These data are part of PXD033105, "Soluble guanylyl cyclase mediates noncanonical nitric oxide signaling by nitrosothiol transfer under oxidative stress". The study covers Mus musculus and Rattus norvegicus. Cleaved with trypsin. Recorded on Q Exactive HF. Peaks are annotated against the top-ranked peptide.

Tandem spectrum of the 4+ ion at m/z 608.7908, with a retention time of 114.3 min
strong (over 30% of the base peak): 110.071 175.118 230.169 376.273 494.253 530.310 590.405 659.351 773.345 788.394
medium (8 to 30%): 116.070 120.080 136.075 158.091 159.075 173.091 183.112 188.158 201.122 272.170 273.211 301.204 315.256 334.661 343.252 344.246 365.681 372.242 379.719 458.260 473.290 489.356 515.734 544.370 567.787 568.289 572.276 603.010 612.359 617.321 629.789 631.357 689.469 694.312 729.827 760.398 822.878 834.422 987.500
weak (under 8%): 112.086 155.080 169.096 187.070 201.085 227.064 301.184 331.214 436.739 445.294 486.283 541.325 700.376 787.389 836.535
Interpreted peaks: 175.118 y1, 331.214 y2, 365.681 y5++, 515.734 y9++, 572.276 y10++, 629.789 y11++, 694.312 y12++, 729.827 y13++, 773.345 y14++, 822.878 y15++, 301.204 b1, 372.242 b2, 473.290 b3, 530.310 b4, 659.351 b5, 788.394 b6, 158.091 y1-NH3, 273.211 a1, 344.246 a2, 445.294 a3, 631.357 a5, 760.398 a6, 155.080 internal AT-H2O, 159.075 internal TG, 173.091 internal AT, 187.070 internal GE, 201.085 internal AE, 110.071 immonium H, 112.086 immonium R-NH3, 230.169 cleaved tag
Candidates, best first:
1. (+229.16)-AATGEEVSAEDLGGADLHC(+45.99)RR, 99%
Modified residues: a TMT 6/10/11-plex tag on the N-terminus and methylthio (MMTS) blocking on C19
Molecular formula: C95[13C]4H163N30[15N]O36S2
Matched intensity: 58%
Measured neutral mass: 2431.134 Da
Stretches of unproven order: G13-D16, L17-C19